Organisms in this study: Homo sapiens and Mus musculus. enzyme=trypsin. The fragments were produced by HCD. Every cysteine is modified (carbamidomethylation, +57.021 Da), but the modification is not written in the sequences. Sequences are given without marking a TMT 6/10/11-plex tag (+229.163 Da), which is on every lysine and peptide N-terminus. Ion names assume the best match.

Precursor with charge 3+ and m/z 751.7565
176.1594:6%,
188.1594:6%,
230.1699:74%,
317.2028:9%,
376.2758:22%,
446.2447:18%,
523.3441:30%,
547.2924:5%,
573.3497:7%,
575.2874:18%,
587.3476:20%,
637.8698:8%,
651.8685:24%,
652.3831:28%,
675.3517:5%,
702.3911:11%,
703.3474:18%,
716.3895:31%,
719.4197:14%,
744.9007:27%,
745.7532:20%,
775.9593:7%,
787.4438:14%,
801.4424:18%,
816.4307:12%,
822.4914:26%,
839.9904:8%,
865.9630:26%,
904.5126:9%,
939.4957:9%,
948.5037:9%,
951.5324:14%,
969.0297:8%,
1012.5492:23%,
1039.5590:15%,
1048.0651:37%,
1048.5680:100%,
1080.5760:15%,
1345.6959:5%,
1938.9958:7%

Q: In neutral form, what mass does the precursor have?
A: Subtract 1.00728 from the m/z and multiply the result by 3: 2252.248 Da.

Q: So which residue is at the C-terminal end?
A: Lysine, i.e. K.

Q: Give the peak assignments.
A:
* 230.1699 = cleaved tag
* 716.3895 = b8++
* 523.3441 = y2
* 652.3831 = y3
* 744.9007 = b9++
* 865.9630 = b11++
* 822.4914 = y5
* 651.8685 = b7++
* 376.2758 = y1
* 745.7532 = precursor-H2O+++
* 587.3476 = b6++
* 446.2447 = b2
* 703.3474 = b4
* 801.4424 = b10++
* 575.2874 = b3
* 1080.5760 = y7
* 719.4197 = y8++
* 951.5324 = y6
* 816.4307 = b5
* 317.2028 = b1
* 939.4957 = b12++
* 904.5126 = y11++
* 969.0297 = y12++
* 839.9904 = y10++
* 775.9593 = y9++
* 547.2924 = a3
* 675.3517 = a4

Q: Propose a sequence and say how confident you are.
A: SEEQLKEEGIEFK
How sure: confident

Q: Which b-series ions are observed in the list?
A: b1, b2, b3, b4, b5, b6, b7, b8, b9, b10, b11 and b12.